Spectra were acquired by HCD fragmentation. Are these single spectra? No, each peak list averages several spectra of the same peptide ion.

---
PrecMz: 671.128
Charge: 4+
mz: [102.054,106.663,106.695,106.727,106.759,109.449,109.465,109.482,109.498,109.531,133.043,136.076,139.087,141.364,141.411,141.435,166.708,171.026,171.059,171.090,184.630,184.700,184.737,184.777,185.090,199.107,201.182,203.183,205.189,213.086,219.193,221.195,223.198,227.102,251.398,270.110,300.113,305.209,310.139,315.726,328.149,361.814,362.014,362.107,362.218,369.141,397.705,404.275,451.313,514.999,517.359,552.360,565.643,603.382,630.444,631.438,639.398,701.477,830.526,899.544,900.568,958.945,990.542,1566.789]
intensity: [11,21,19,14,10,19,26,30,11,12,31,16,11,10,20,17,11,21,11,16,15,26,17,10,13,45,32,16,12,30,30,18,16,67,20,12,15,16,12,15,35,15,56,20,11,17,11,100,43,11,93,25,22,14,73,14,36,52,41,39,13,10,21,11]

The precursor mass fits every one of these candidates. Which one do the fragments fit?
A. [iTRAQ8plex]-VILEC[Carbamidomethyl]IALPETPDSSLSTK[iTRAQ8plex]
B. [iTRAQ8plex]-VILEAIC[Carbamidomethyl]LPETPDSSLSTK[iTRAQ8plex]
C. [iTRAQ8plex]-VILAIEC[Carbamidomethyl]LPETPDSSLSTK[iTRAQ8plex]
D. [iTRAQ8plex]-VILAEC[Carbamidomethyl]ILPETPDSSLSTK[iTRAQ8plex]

Answer: D

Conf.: secure
Fragment assignments:
* 451.313 = y1
* 552.360 = y2
* 639.398 = y3
* 404.275 = b1
* 517.359 = b2
* 630.444 = b3
* 701.477 = b4
* 830.526 = b5
* 990.542 = b6
* 300.113 = internal-PDS
* 310.139 = internal-PET-H2O
* 328.149 = internal-PET
* 102.054 = imm(E)
* 133.043 = imm(C(cam))
* 305.209 = cleaved tag
* 631.438 = b3 13C